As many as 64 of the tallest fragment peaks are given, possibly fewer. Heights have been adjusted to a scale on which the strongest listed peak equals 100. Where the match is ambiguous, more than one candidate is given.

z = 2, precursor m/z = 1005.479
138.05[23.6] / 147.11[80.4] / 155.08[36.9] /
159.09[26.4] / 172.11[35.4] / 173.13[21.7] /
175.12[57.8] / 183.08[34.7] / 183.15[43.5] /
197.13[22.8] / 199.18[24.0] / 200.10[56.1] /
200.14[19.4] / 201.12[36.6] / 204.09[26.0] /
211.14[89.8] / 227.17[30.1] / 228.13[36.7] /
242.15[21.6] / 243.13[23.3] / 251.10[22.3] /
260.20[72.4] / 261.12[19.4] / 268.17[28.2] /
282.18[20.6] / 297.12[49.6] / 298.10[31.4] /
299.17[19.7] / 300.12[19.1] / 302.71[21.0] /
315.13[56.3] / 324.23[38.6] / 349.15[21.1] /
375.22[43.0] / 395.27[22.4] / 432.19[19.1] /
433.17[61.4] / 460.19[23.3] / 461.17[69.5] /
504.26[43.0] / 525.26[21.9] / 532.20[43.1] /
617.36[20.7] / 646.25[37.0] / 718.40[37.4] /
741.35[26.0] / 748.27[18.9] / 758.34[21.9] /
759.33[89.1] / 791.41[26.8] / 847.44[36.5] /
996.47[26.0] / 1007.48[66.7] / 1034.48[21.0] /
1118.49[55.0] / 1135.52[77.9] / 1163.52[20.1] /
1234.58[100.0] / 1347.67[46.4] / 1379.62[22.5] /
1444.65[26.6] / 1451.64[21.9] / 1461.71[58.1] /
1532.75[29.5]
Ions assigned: 147.11 is y1, 260.20 is y2, 375.22 is y3, 504.26 is y4, 617.36 is y5, 718.40 is y6, 847.44 is y7, 1007.48 is y8, 1135.52 is y9, 1234.58 is y10, 1347.67 is y11, 1461.71 is y12, 1532.75 is y13, 200.10 is b2, 315.13 is b3, 1163.52 is b10, 1118.49 is y9-NH3, 183.08 is b2-NH3, 297.12 is b3-H2O, 298.10 is b3-NH3, 460.19 is b4-H2O, 461.17 is b4-NH3, 532.20 is b5-NH3, 646.25 is b6-NH3, 758.34 is b7-H2O, 759.33 is b7-NH3, 172.11 is a2, 996.47 is precursor-H2O++, 200.14 is int(NL-CO), 228.13 is int(NL), 243.13 is int(LE), 349.15 is int(YAN)
Candidate: QADYANLVQC[Carbamidomethyl]ETLEDLK
P(correct): 99%
Mods: carbamidomethylation on C10
Bond coverage: 15 of 16
Organism: Caenorhabditis elegans
Neutral mass: 2008.943 Da
Peptide ends: one end was not made by the enzyme

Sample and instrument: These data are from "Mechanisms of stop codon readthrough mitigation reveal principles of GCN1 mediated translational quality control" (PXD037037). The study covers Caenorhabditis elegans and Homo sapiens. Proteolysis was carried out with trypsin. The measurements used Q Exactive HF as the mass spectrometer and HCD for fragmentation.